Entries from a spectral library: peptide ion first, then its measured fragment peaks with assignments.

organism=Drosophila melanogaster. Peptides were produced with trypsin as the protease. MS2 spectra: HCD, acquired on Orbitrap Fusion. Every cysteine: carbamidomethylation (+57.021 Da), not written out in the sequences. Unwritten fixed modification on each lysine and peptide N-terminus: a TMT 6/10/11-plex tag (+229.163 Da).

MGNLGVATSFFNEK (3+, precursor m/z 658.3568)
110.071, 3
120.081, 64 imm. F
136.076, 2
153.066, 2
155.081, 3 AT-H2O internal
171.076, 7
173.092, 3 AT internal
207.113, 7 SF-CO internal
224.103, 7
226.082, 2
227.964, 4
230.170, 19 whole tag
235.108, 2 SF internal
242.113, 3
254.150, 2
262.118, 2 FN internal
267.149, 3
272.139, 2
309.186, 3
313.244, 2
318.145, 2
323.183, 7
333.216, 2 a1
351.694, 19
361.211, 2 b1
376.275, 22 y1
387.231, 1
401.228, 7
418.233, 2 b2
436.748, 2
487.308, 5 y2-H2O
504.280, 3 a3
505.318, 17 y2
507.784, 3
512.775, 2
521.782, 2
532.275, 34 b3
602.334, 8 y3-NH3
617.365, 6 a4
618.359, 2
619.361, 35 y3
630.328, 5
645.360, 15 b4
685.356, 2 b5-NH3
701.379, 2
702.380, 100 b5
749.403, 3 y4-NH3
766.429, 29 y4
773.454, 14 a6
777.398, 2
800.452, 2
801.448, 37 b6
844.491, 2 a7
872.486, 16 b7
896.475, 2 y5-NH3
913.499, 9 y5
955.526, 3 b8-H2O
973.535, 3 b8
983.509, 1 y6-NH3
1000.532, 6 y6
1024.550, 2
1042.553, 9 b9-H2O
1060.566, 3 b9
1101.576, 3 y7
Assignment confidence: 0.99